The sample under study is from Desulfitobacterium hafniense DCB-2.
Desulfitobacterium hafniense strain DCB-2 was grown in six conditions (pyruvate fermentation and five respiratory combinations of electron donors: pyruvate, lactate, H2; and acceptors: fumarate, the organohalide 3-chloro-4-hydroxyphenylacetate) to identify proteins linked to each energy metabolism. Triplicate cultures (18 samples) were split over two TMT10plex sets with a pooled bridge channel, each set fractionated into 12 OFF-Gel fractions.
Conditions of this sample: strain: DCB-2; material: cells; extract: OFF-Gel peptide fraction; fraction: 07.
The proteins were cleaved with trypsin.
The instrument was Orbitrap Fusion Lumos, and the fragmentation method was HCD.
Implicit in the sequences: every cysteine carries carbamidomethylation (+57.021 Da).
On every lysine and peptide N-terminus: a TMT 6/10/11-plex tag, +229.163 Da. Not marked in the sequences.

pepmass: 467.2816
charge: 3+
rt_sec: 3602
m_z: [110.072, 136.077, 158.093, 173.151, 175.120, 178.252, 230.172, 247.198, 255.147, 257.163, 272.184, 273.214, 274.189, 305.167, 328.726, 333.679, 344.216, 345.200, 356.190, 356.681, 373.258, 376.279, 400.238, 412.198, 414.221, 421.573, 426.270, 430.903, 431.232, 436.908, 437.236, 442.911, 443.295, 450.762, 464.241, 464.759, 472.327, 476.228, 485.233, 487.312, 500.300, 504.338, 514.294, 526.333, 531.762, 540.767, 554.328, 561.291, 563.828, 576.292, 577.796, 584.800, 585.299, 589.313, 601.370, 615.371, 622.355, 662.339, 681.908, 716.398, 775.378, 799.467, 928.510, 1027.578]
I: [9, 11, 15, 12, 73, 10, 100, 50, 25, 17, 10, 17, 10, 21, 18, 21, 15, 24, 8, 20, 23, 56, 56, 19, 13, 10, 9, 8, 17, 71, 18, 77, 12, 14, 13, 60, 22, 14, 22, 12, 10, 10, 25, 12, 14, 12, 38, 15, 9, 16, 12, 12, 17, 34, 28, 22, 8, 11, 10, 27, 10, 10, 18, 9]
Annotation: 175.120 is y1 +R, 274.189 is y2 +V, 373.258 is y3 +V, 472.327 is y4 +V, 601.370 is y5 +E, 716.398 is y6 +D, 443.295 is b2 +RG, 799.467 is b5 +QID, 400.238 is b5²⁺, 928.510 is b6 +E, 464.759 is b6²⁺, 1027.578 is b7 +V, 514.294 is b7²⁺, 563.828 is b8²⁺ +V, 158.093 is y1-NH3, 257.163 is y2-NH3, 426.270 is b2-NH3, 554.328 is b3-NH3, 230.172 is cleaved tag
Plausible peptides:
  RGQIDEVVVR (0.99)
Mods: only the fixed ones | Chemical formula: C57[13C]4H107N18[15N]O18 | Calculated mass: 1398.8146 Da | Precursor mass error: +6.0 ppm | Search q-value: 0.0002 | Protein match: Site-specific DNA-methyltransferase (adenine-specific) (Dhaf_0179, B8FZG4) | Protein positions: 266-275 | Neutral mass: 1398.823 Da | Residues the ladder does not order: R1-G2, Q3-I4